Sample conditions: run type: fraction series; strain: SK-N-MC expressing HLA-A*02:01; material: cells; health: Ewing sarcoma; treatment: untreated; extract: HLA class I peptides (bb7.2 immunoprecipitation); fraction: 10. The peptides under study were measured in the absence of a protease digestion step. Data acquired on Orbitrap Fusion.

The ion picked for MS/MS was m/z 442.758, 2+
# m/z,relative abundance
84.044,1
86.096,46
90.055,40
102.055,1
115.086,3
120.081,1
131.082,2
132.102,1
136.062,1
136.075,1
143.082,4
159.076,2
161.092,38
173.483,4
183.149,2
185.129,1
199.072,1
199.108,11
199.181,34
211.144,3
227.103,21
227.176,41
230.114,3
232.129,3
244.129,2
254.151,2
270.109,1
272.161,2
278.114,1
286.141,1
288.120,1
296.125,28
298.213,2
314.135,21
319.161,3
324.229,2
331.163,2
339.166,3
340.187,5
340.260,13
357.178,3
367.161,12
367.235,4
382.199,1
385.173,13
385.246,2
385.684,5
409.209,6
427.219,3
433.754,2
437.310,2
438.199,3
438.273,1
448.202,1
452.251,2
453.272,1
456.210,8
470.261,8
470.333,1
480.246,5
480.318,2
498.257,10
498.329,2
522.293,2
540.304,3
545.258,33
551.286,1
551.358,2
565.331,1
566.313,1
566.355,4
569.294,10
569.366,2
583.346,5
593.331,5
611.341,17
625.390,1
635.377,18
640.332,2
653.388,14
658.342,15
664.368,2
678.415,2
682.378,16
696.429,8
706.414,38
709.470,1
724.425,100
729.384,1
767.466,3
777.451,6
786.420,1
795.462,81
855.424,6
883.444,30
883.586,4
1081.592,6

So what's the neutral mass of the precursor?
Result 883.501 Da; calc: (m/z − 1.00728) × 2.

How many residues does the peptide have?
9 amino acid residues.

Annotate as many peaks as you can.
84.044 E-H2O immonium, 86.096 L/I immonium, 90.055 y1, 102.055 E immonium, 131.082 internal-SA-CO, 143.082 y2-H2O, 159.076 internal-SA, 161.092 y2, 183.149 internal-LP-CO, 199.108 internal-PE-CO, 199.181 a2, 211.144 internal-LP, 227.103 internal-PE, 227.176 b2, 230.114 internal-SAA, 232.129 y3, 270.109 internal-ESA-H2O, 288.120 internal-ESA, 296.125 internal-PES-H2O, 314.135 internal-PES, 319.161 y4, 324.229 internal-LLP, 340.187 internal-LPE, 340.260 b3, 385.173 internal-PESA, 427.219 internal-LPES, 433.754 precursor-H2O++, 437.310 b4, 448.202 y5, 453.272 internal-LLPE, 456.210 internal-PESAA, 545.258 y6, 566.355 b5, 625.390 a6, 635.377 b6-H2O, 640.332 y7-H2O, 653.388 b6, 658.342 y7, 696.429 a7, 706.414 b7-H2O, 724.425 b7, 767.466 a8, 777.451 b8-H2O, 795.462 b8

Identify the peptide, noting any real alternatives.
LLLPESAAA
Match probability: 0.99
Close rivals: none close

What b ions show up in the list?
b2, b3, b4, b5, b6, b7 and b8.

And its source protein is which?
Tyrosine-protein kinase receptor TYRO3 (TYRO3, Q06418), residues 33 to 41.

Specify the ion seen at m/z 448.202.
The peak at m/z 448.202 belongs to y5, i.e. the last 5 residues (ESAAA), charge 1+.

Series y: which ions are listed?
y1, y2, y3, y4, y5, y6 and y7.